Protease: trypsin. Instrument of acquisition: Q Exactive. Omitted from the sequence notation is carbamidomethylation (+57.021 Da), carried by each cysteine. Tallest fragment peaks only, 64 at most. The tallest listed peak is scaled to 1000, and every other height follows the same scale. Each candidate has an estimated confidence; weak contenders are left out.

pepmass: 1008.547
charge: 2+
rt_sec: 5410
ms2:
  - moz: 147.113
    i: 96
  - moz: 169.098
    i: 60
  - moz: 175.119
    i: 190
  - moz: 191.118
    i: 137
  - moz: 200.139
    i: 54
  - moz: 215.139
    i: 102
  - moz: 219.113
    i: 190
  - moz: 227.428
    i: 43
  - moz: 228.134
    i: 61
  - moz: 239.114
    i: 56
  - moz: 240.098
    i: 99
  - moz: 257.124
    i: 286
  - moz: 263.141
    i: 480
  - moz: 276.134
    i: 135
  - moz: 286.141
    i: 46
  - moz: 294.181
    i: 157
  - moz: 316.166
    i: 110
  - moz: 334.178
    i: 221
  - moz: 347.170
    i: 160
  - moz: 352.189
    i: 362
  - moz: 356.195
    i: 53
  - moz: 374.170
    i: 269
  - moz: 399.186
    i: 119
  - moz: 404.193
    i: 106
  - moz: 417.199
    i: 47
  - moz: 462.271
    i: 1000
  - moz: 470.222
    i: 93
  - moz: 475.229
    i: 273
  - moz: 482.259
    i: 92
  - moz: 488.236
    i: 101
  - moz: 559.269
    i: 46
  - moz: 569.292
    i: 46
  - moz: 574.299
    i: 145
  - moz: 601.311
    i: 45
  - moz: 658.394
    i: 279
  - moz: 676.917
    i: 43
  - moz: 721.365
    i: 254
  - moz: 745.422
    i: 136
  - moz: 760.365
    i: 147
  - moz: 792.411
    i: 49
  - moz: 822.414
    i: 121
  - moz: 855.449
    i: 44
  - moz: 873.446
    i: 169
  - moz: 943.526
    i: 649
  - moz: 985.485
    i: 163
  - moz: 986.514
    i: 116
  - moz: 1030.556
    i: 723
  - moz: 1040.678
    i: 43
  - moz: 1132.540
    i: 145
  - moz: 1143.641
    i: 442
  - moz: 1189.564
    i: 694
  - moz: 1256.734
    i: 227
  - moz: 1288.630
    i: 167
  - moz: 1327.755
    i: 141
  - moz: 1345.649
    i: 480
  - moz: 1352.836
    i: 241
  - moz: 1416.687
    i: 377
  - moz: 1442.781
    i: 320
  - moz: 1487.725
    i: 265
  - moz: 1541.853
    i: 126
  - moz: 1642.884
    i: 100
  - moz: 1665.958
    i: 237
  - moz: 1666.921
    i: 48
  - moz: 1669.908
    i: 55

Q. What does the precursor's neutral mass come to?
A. 2015.079 Da [(m/z − 1.00728) × 2].

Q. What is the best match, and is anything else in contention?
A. {"AFQQVDALLSPTSPVPAFK": "99%"}

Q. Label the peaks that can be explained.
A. 147.113 (y1); 169.098 (internal PA); 191.118 (a2); 200.139 (internal QV-CO); 219.113 (b2); 228.134 (internal QV); 257.124 (internal QQ); 276.134 (internal FQ); 286.141 (internal VDA); 294.181 (y2); 316.166 (internal PAF); 347.170 (b3); 356.195 (internal QQV); 404.193 (internal FQQ); 462.271 (y4); 475.229 (b4); 482.259 (internal PTSPV); 574.299 (b5); 658.394 (y6); 745.422 (y7); 760.365 (b7); 855.449 (b8-H2O); 873.446 (b8); 943.526 (y9); 986.514 (b9); 1030.556 (y10); 1143.641 (y11); 1256.734 (y12); 1327.755 (y13); 1442.781 (y14); 1541.853 (y15); 1669.908 (y16)

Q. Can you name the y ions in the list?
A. y1, y2, y4, y6, y7, y9, y10, y11, y12, y13, y14, y15 and y16.